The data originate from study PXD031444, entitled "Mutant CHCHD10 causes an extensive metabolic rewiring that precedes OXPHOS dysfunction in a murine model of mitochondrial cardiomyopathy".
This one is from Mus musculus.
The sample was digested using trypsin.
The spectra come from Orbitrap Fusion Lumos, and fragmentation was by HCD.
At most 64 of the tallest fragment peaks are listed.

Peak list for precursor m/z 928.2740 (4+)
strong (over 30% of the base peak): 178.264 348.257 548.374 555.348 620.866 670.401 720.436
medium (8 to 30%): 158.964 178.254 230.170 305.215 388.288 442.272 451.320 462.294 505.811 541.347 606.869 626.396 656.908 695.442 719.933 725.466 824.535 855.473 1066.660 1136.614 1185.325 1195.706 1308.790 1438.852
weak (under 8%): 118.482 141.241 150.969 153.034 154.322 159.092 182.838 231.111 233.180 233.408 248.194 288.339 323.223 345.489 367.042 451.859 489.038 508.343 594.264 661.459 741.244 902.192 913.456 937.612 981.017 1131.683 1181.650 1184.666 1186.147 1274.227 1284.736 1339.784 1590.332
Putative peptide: (tmtpro)-K(tmtpro)GESVMVVPTLSEEEAK(tmtpro)QC(cam)FPK(tmtpro)
Conf.: 0.99
Modifications: a TMTpro tag on the N-terminus, a TMTpro tag on K1, a TMTpro tag on K17, carbamidomethylation on C19 and a TMTpro tag on K22
Calculated mass: 3709.0577 Da
Error: +2.5 ppm
Share of listed intensity explained: 52%
Backbone bonds with an ion: 11 of 21
From protein: Peroxiredoxin-6 (Prdx6, O08709)
Residues: 183-204
Taxon: Mus musculus
Observed mass: 3709.067 Da
Order taken from the database: K1-E3, P9-L11, S12-Q18
Ions assigned: y1 (451.32); y2 (548.37); y3 (695.44); y4 (855.47); y11^2 (981.02); y14^2 (1136.61); y15^2 (1186.15); b3^2 (462.29); b4^2 (505.81); b5^2 (555.35); b6^2 (620.87); b7 (1339.78); b7^2 (670.40); b8 (1438.85); b8^2 (719.93); cleaved tag (305.22); b8^2+i (720.44)